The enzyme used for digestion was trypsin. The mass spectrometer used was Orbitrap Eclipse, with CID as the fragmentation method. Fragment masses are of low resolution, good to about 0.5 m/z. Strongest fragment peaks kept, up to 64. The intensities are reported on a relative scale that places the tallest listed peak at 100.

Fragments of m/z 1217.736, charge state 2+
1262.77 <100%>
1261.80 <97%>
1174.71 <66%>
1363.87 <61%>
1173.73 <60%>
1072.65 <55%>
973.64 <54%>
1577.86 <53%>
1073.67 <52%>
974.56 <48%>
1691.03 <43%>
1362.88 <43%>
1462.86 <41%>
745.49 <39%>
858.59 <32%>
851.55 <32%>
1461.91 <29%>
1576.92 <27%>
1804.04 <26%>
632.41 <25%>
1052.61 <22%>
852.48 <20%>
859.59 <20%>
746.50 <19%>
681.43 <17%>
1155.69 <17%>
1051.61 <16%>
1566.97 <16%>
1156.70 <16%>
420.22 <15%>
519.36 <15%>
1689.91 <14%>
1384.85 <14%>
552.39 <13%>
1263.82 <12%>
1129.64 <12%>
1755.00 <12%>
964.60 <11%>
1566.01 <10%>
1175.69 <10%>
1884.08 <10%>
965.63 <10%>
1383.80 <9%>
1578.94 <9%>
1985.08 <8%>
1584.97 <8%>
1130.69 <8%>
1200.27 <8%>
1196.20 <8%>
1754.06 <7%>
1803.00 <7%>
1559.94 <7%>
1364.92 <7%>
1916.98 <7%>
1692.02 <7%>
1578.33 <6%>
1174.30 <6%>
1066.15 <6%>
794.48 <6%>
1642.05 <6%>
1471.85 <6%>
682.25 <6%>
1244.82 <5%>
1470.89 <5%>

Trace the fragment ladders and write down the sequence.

Precursor m/z 1217.736 at 2+ works out to 2433.457 Da neutral mass.

From a start of water plus a proton (19.018), the y ions read from the C-terminal end:
y2 552.39: +533.37 = possibly K(+304.21) + T
y3 681.43: +129.04 = E
y4 794.48: +113.05 = L/I
y5 851.55: +57.07 = G
y6 964.60: +113.05 = L/I
y7 1051.61: +87.01 = S
y9 1261.80: +210.19 = possibly L/I + P
y10 1362.88: +101.08 = T
y11 1461.91: +99.03 = V
y12 1576.92: +115.01 = D
y13 1689.91: +112.99 = L/I
y14 1803.00: +113.09 = L/I
Intact peptide (MH+) less the final y ion: 631.46 = an unread stretch

Series: b; read from: N-terminus; start: a proton (1.007):
b1 420.22: +419.21 = D with the terminal +304.21
b2 519.36: +99.14 = V
b3 632.41: +113.05 = L/I
b4 745.49: +113.08 = L/I
b5 858.59: +113.10 = L/I
b6 973.64: +115.05 = D
b7 1072.65: +99.01 = V
b8 1173.73: +101.08 = T
b10 1383.80: +210.07 = possibly L/I + P
b11 1470.89: +87.09 = S
b(n) 1754.06: +283.17 = possibly P + W
Step from the final b ion to the whole peptide (MH+ - H2O): 662.39 = an unread stretch

These singly charged ions give only part of the sequence: [TMTpro]-DVLLLDVT[210.07 Da]SLGLE[533.37 Da]. L stands for leucine or isoleucine, which have the same mass.

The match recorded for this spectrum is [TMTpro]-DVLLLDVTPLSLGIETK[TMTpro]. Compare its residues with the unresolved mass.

The gap of 210.07 is PL, calculated 210.137.
The gap of 533.37 is TK[TMTpro], calculated 533.350.
The peptide's calculated mass is 2433.459 Da.

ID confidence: high, 99%
Ion assignments: {"420.22": "b1", "519.36": "b2", "552.39": "y2", "632.41": "b3", "681.43": "y3", "682.25": "y3+i", "745.49": "b4", "746.50": "b4+i", "794.48": "y4", "851.55": "y5", "852.48": "y5+i", "858.59": "b5", "859.59": "b5+i", "964.60": "y6", "973.64": "b6", "1051.61": "y7", "1072.65": "b7", "1155.69": "b8-H2O", "1173.73": "b8", "1244.82": "y9-NH3", "1261.80": "y9", "1362.88": "y10", "1383.80": "b10", "1461.91": "y11", "1470.89": "b11", "1559.94": "y12-NH3", "1566.01": "b12-H2O", "1566.97": "b12-NH3", "1576.92": "y12", "1689.91": "y13", "1754.06": "b14", "1803.00": "y14"}